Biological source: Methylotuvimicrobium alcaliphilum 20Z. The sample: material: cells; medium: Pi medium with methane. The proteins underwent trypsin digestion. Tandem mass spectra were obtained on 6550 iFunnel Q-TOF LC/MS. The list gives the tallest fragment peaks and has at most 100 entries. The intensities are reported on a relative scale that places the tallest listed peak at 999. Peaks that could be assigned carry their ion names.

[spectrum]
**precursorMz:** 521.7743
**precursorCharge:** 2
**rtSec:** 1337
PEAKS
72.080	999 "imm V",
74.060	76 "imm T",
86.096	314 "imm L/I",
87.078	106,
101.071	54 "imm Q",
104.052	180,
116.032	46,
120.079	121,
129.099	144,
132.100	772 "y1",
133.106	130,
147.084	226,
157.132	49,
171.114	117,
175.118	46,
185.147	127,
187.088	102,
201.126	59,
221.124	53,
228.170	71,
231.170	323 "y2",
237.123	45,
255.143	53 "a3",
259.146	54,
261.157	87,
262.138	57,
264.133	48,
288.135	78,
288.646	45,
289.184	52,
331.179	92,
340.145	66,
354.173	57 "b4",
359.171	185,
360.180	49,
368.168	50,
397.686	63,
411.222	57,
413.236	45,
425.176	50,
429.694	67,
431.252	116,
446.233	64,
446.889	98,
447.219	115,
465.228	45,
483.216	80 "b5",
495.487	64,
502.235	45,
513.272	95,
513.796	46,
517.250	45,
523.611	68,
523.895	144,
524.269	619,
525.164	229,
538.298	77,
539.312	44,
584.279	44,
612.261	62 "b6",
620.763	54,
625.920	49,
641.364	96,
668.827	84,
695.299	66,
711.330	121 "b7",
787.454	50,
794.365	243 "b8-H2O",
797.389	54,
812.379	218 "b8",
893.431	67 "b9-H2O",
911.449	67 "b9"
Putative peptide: GPQAEEVTVI (0.99)
Formula: C45H75N11O17
Monoisotopic mass: 1041.5342 Da
Explained intensity: 40%
Cleavages seen: 6 of 9
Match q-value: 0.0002
Precursor neutral mass: 1041.534 Da
Order not fixed by the main ion series: G1-A4